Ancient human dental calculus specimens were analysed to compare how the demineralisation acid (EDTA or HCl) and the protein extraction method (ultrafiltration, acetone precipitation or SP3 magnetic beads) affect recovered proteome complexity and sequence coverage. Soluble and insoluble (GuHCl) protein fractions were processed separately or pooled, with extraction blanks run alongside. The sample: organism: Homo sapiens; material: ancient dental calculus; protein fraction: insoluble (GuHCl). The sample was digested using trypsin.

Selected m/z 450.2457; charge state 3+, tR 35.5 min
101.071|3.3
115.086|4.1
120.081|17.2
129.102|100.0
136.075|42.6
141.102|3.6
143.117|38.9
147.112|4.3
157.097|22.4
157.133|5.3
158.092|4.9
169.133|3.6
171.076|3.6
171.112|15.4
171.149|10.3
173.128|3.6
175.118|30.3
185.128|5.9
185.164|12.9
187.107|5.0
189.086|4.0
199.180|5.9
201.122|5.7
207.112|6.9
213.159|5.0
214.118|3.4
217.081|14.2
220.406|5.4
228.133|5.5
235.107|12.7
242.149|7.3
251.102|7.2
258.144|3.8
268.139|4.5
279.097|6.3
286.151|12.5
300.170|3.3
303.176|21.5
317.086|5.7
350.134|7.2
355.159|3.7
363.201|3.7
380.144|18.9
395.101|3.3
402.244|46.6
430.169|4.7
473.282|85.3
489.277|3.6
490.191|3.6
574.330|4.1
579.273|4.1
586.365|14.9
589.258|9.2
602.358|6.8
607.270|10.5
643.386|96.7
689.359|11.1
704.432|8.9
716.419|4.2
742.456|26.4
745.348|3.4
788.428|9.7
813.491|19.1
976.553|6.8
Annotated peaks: 175.118 (y1 +R), 303.176 (y2 +Q), 402.244 (y3 +V), 473.282 (y4 +A), 586.365 (y5 +L), 643.386 (y6 +G), 742.456 (y7 +V), 813.491 (y8 +A), 976.553 (y9 +Y), 157.097 (b2 +GV), 258.144 (b3 +T), 607.270 (b6 +N[Deamidated]YA), 158.092 (y1-NH3), 286.151 (y2-NH3), 355.159 (b4-H2O), 589.258 (b6-H2O), 745.348 (b8-H2O), 129.102 (a2), 579.273 (a6), 143.117 (int(AV-CO)), 157.133 (int(LA-CO)), 171.112 (int(AV)), 173.128 (int(VT-CO)), 185.128 (int(LA)), 189.086 (int(TN[Deamidated]-CO)), 201.122 (int(VT)), 207.112 (int(YA-CO)), 217.081 (int(TN[Deamidated])), 228.133 (int(VQ)), 235.107 (int(YA)), 242.149 (int(GLA)), 251.102 (int(N[Deamidated]Y-CO)), 279.097 (int(N[Deamidated]Y)), 350.134 (int(N[Deamidated]YA)), 380.144 (int(TN[Deamidated]Y)), 101.071 (immonium Q), 136.075 (immonium Y)
Candidate peptides: {"GVTN[Deamidated]YAVGLAVQR": "confident, 98%"}
Mods: deamidation on N4
Elemental formula: C59H97N17O19
Monoisotopic mass: 1347.7147 Da
Error: +0.4 ppm
Intensity explained: 82%
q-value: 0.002
Neutral mass: 1347.715 Da
Order not shown by the fragments: G1-V2